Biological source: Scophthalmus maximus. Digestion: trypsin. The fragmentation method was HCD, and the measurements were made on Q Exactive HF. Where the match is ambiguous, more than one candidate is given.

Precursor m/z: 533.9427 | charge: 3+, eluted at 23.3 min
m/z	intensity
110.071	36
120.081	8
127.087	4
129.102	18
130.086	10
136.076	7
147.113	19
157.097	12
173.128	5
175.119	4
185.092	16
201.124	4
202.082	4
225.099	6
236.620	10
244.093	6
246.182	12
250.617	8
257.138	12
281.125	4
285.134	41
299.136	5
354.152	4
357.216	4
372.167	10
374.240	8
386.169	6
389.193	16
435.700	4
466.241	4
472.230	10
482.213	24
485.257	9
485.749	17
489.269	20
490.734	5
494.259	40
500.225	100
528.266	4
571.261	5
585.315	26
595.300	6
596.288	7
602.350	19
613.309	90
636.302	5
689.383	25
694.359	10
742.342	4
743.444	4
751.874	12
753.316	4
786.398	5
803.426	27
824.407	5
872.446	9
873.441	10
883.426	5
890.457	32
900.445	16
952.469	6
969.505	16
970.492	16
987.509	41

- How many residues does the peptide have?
  14 residues.

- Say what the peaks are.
  imm(H) (110.071), imm(F) (120.081), y1-H2O (129.102), y1-NH3 (130.086), y1 (147.113), internal PS-CO (157.097), internal SL-CO (173.128), internal PS (185.092), internal SL (201.124), internal SN (202.082), internal DQ (244.093), y2 (246.182), b4++ (250.617), a2 (257.138), internal PSN-H2O (281.125), b2 (285.134), internal PSN (299.136), b3-H2O (354.152), y3-NH3 (357.216), b3 (372.167), y3 (374.240), internal PSNS (386.169), a4 (472.230), b4-H2O (482.213), y9-H2O++ (485.257), y9-NH3++ (485.749), y4 (489.269), b9-H2O++ (490.734), y9++ (494.259), b4 (500.225), p-NH3+++ (528.266), a5 (585.315), b5-H2O (595.300), b5-NH3 (596.288), y5 (602.350), b5 (613.309), y6 (689.383), y7-NH3 (786.398), y7 (803.426), y8-H2O (872.446), y8 (890.457), y9-H2O (969.505), y9-NH3 (970.492), y9 (987.509)

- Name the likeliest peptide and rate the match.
  HFSQLPSNSLDQVK
Posterior probability: 99%